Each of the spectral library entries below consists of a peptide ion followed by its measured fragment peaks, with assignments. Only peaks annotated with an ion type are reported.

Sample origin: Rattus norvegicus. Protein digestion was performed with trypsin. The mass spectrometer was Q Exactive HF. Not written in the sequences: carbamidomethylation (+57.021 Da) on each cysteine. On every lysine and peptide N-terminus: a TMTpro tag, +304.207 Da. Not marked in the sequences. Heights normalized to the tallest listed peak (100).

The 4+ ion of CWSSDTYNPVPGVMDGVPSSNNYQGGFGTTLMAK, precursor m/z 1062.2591
136.076 33 imm Y
155.081 10 int(PG)
254.150 17 int(VPG)
278.113 8 int(YN)
451.320 38 y1+
465.245 10 b1+
500.216 22 int(PGVMD)
522.357 50 y2+
557.239 12 int(PGVMDG)
651.324 13 b2+
653.398 54 y3+
663.273 10 int(PSSNNY)
738.357 20 b3+
766.482 23 y4+
825.388 10 b4+
867.529 21 y5+
940.415 35 b5+
968.577 8 y6+
1023.453 38 b6-H2O+
1025.598 27 y7+
1041.463 62 b6+
1186.516 23 b7-H2O+
1204.526 34 b7+
1229.689 9 y9+
1286.710 26 y10+
1290.575 9 a8+
1300.555 13 b8-H2O+
1318.570 100 b8+
1414.768 9 y11+
1415.621 30 b9+
1497.665 11 b10-NH3+
1514.689 42 b10+
2059.016 13 y17-H2O+
2077.034 32 y17+
2732.335 10 y24+
Confidence: 0.99

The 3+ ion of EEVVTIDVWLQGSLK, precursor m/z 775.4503
159.092 58 imm W
305.214 7 tag ion
330.166 26 int(TID)
429.235 7 int(EVVT)
451.320 53 y1+
563.300 12 b2+
564.404 21 y2+
651.437 18 y3+
662.368 44 b3+
690.447 5 y4-H2O+
708.458 64 y4+
761.436 82 b4+
818.507 12 y5-H2O+
819.490 18 y5-NH3+
836.516 31 y5+
844.474 41 b5-H2O+
862.484 54 b5+
949.600 14 y6+
957.557 26 b6-H2O+
975.569 12 b6+
1072.585 4 b7-H2O+
1090.596 100 b7+
1135.681 6 y7+
1189.664 61 b8+
1375.743 29 b9+
Confidence: 0.99